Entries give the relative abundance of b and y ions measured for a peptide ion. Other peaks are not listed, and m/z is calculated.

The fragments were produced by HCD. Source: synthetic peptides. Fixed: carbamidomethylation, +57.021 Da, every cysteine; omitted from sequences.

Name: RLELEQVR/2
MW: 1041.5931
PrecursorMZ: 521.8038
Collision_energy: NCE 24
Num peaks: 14
175.119 100 y1
270.192 7 b2
274.187 6 y2
385.214 8 b6++
399.235 54 b3
402.246 76 y3
434.748 9 b7++
512.319 20 b4
641.362 92 b5
644.373 66 y5
769.420 52 b6
773.415 19 y6
868.489 91 b7
886.499 62 y7

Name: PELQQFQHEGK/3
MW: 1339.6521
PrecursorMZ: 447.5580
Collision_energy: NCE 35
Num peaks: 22
147.113 25 y1
204.134 50 y2
227.103 100 b2
235.622 11 y4++
333.177 33 y3
340.187 48 b3
373.185 9 y6++
437.214 5 y7++
468.245 47 b4
470.236 87 y4
501.244 6 y8++
504.749 5 b8++
557.786 14 y9++
596.304 26 b5
597.781 3 b10++
598.294 26 y5
622.307 9 y10++
743.372 6 b6
745.363 43 y6
871.431 4 b7
873.421 22 y7
1001.480 7 y8

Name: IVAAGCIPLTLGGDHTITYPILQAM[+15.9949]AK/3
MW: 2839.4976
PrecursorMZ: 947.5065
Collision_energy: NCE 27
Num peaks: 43
147.113 1 y1
213.160 37 b2
218.150 1 y2
284.197 30 b3
355.234 8 b4
365.185 2 y3
412.255 4 b5
436.222 3 y4
444.255 1 y8++
525.786 1 y9++
564.281 3 y5
572.286 12 b6
677.365 3 y6
685.370 10 b7
751.905 1 y13++
788.911 1 b16++
790.449 1 y7
809.419 1 y14++
837.930 1 y15++
866.440 5 y16++
887.502 13 y8
895.507 1 b9
922.982 3 y17++
973.506 4 y18++
1026.035 1 b20++
1030.048 2 y19++
1050.565 4 y9
1078.575 100 y20++
1082.577 1 b21++
1135.117 15 y21++
1151.613 6 y10
1203.149 1 b23++
1215.132 10 y22++
1243.643 30 y23++
1264.697 2 y11
1279.161 16 y24++
1314.680 29 y25++
1364.214 1 y26++
1365.745 2 y12
1502.804 2 y13
1674.852 1 y15
1731.873 2 y16
1844.958 1 y17

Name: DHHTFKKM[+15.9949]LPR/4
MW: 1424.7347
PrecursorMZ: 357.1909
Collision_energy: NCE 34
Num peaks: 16
136.589 6 y2++
175.119 66 y1
195.580 8 b3++
246.104 3 b4++
253.093 25 b2
272.172 100 y2
312.521 3 y7+++
330.697 5 y5++
346.204 3 y8+++
385.256 17 y3
390.152 11 b3
394.744 9 y6++
491.200 4 b4
518.802 3 y8++
532.291 10 y4
660.386 9 y5

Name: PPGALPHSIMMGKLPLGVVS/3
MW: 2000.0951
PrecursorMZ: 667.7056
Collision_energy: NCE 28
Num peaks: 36
106.050 4 y1
195.113 4 b2
205.118 79 y2
252.134 2 b3
304.187 1 y3
323.171 6 b4
335.687 49 b7++
361.208 1 y4
379.203 100 b8++
435.745 60 b9++
436.255 57 b5
501.265 44 b10++
533.308 16 b6
566.786 10 b11++
571.345 32 y6
659.344 19 b13++
670.367 17 b7
684.429 6 y7
715.886 26 b14++
757.399 13 b8
783.431 4 y15++
812.524 3 y8
820.954 5 b16++
849.465 23 b17++
869.545 15 y9
870.483 13 b9
898.999 59 b18++
904.002 2 y18++
952.528 9 y19++
1000.586 13 y10
1131.626 15 y11
1189.586 4 b12
1244.711 2 y12
1317.681 2 b13
1331.743 3 y13
1430.765 2 b14

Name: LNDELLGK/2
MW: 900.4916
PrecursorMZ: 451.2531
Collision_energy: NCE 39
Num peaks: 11
147.113 24 y1
204.134 100 y2
228.134 10 b2
317.218 70 y3
343.161 6 b3
430.302 21 y4
472.204 28 b4
559.345 9 y5
585.288 1 b5
674.372 15 y6
788.415 14 y7

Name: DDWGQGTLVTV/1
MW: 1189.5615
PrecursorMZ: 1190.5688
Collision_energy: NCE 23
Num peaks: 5
602.221 13 b5
760.290 23 b7
873.374 47 b8
972.442 100 b9
1073.490 35 b10

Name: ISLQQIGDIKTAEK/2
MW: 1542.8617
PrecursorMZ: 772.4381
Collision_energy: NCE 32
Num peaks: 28
147.113 16 y1
201.123 45 b2
276.155 12 y2
314.207 5 b3
347.193 10 y3
431.237 2 y8++
442.266 17 b4
448.240 32 y4
487.779 2 y9++
551.809 3 y10++
570.325 20 b5
576.335 24 y5
615.838 8 y11++
672.380 23 y12++
683.409 6 b6
689.419 31 y6
715.896 20 y13++
804.446 10 y7
855.457 5 b8
861.468 100 y8
968.541 2 b9
974.552 56 y9
1102.610 34 y10
1230.669 11 y11
1268.721 2 b12
1343.753 4 y12
1397.763 3 b13
1430.785 2 y13

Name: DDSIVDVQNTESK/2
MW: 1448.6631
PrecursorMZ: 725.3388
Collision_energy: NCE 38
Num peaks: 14
147.113 7 y1
231.061 98 b2
234.145 32 y2
318.093 100 b3
363.187 11 y3
431.177 12 b4
464.235 29 y4
530.246 2 b5
578.278 35 y5
706.337 23 y6
805.405 33 y7
920.432 54 y8
1019.500 56 y9
1132.584 2 y10

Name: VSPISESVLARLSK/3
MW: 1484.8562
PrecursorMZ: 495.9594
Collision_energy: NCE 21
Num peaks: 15
147.113 1 y1
187.108 19 b2
344.229 1 y6++
397.245 1 b4
437.279 1 y8++
484.277 1 b5
501.801 1 y9++
545.317 8 y10++
574.367 1 y5
601.859 4 y11++
613.319 1 b6
650.385 100 y12++
693.901 16 y13++
873.552 1 y8
1089.626 1 y10

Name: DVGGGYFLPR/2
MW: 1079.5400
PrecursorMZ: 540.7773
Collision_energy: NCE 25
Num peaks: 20
175.119 1 y1
215.103 30 b2
272.124 5 b3
272.172 12 y2
329.146 3 b4
348.197 1 y5++
376.708 1 y6++
385.256 7 y3
386.167 3 b5
405.219 1 y7++
433.730 2 y8++
483.264 2 y9++
532.324 18 y4
549.230 2 b6
695.388 6 y5
696.299 2 b7
752.409 9 y6
809.430 12 y7
866.452 100 y8
906.436 1 b9

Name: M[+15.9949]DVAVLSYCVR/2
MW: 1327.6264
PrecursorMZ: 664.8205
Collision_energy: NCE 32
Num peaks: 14
175.119 6 y1
263.070 50 b2
274.187 2 y2
362.138 60 b3
433.175 22 b4
434.218 4 y3
532.244 5 b5
597.281 11 y4
684.313 40 y5
797.397 80 y6
896.466 54 y7
967.503 100 y8
1066.571 20 y9
1181.598 7 y10

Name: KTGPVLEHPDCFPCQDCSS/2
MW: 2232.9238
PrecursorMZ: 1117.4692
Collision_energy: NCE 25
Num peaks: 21
353.113 8 y3
483.293 11 b5
596.198 11 y5
596.377 11 b6
725.419 28 b7
756.229 5 y6
819.874 4 b14++
853.281 100 y7
862.478 79 b8
883.903 43 b15++
941.417 88 b16++
1000.350 14 y8
1002.898 19 y17++
1021.432 52 b17++
1053.422 16 y18++
1064.948 44 b18++
1074.558 27 b10
1160.380 13 y9
1234.589 7 b11
1372.460 26 y11
1381.657 32 b12